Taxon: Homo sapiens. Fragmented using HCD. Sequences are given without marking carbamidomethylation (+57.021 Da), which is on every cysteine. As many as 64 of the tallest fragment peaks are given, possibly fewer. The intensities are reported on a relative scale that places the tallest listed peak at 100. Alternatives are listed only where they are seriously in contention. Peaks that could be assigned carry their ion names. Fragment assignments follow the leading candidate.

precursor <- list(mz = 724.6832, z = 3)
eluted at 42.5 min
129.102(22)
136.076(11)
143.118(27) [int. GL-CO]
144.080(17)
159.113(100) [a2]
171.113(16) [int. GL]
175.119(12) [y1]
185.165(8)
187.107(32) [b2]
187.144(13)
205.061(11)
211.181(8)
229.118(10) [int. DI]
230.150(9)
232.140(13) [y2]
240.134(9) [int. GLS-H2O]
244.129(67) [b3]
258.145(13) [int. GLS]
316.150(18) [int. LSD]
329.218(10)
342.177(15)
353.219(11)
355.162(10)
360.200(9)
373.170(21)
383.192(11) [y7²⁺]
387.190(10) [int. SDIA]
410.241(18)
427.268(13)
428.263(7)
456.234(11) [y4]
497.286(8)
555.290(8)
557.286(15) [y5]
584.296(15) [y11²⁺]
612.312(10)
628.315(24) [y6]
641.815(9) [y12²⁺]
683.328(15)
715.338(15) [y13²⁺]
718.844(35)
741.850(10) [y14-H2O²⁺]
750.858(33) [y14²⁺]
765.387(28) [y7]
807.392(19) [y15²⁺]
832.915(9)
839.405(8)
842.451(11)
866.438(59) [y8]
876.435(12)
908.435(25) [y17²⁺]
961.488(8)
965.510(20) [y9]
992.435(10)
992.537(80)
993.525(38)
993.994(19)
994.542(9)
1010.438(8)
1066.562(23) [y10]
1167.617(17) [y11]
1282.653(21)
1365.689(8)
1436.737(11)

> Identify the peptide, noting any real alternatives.
SVGLSDIAM[Oxidation]DTTVTHATSHGR (prob. 99%)

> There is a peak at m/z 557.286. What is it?
m/z 557.286 is identified as y5, representing the last 5 residues (TSHGR), charge 1+.

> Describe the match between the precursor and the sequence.
Taking 724.6832 as the calculated m/z, the error equals 0.0 ppm.